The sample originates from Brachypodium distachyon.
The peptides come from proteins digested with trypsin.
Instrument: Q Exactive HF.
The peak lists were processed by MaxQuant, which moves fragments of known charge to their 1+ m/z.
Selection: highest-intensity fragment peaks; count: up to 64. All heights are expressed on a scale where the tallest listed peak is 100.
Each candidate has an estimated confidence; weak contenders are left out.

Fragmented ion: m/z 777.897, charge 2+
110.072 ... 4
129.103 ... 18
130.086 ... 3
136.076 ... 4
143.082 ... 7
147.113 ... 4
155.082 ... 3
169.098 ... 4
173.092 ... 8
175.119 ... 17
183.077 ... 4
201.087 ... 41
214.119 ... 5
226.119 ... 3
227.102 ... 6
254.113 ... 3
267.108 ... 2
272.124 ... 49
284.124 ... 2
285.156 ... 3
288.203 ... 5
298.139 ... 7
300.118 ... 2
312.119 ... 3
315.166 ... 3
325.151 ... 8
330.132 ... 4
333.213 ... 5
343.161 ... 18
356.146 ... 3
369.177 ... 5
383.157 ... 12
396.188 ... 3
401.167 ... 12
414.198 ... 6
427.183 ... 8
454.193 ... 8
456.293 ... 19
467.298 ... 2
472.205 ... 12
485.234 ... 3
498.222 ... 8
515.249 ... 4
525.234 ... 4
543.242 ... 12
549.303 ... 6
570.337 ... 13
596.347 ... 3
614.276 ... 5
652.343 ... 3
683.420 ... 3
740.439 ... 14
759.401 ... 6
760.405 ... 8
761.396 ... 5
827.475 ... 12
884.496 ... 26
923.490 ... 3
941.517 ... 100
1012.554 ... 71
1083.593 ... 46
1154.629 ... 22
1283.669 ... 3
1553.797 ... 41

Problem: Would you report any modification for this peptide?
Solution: Negative.

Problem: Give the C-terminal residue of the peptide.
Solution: The residue is arginine (R).

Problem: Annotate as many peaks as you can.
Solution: 175.119 = y1+ +R; 288.203 = y2+ +I; 456.293 = y4+ +PA; 570.337 = y5+ +N; 683.420 = y6+ +I; 740.439 = y7+ +G; 827.475 = y8+ +S; 884.496 = y9+ +G; 941.517 = y10+ +G; 1012.554 = y11+ +A; 1083.593 = y12+ +A; 1154.629 = y13+ +A; 1283.669 = y14+ +E; 201.087 = b2+ +AE; 272.124 = b3+ +A; 401.167 = b4+ +E; 472.205 = b5+ +A; 543.242 = b6+ +A; 614.276 = b7+ +A; 183.077 = b2-H2O+; 254.113 = b3-H2O+; 383.157 = b4-H2O+; 454.193 = b5-H2O+; 525.234 = b6-H2O+; 173.092 = a2+; 515.249 = a6+; 143.082 = int AA; 169.098 = int PA; 214.119 = int AAA; 285.156 = int GIN; 312.119 = int EAE-H2O; 315.166 = int GSGI; 330.132 = int EAE; 343.161 = int AEAA

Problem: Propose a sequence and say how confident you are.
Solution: AEAEAAAGGSGINPAIR, high